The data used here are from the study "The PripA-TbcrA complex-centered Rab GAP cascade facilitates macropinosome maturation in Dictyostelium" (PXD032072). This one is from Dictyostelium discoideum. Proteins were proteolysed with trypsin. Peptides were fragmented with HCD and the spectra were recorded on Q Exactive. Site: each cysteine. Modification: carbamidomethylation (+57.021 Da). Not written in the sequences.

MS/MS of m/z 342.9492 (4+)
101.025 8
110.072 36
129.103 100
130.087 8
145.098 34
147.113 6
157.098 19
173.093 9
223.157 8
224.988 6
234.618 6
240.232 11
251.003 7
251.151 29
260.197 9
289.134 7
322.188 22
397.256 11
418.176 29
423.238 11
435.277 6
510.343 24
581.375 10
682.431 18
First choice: CKELGVTALHIK [firm, 99%]
Elemental formula: C60H105N17O17S
Explained intensity: 67%
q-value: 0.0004
Species: Dictyostelium discoideum
Measured neutral mass: 1367.768 Da
Residues the ladder does not order: C1-K2, L4-V6
Peak identities:
ion	m/z
y1-H2O	129.103
imm(H)	110.072
b3	418.176
y4	510.343
internal-ALH	322.188
y6	682.431
y3	397.256
internal-TALH	423.238
y5	581.375
y2	260.197
y1-NH3	130.087
b2	289.134
y1	147.113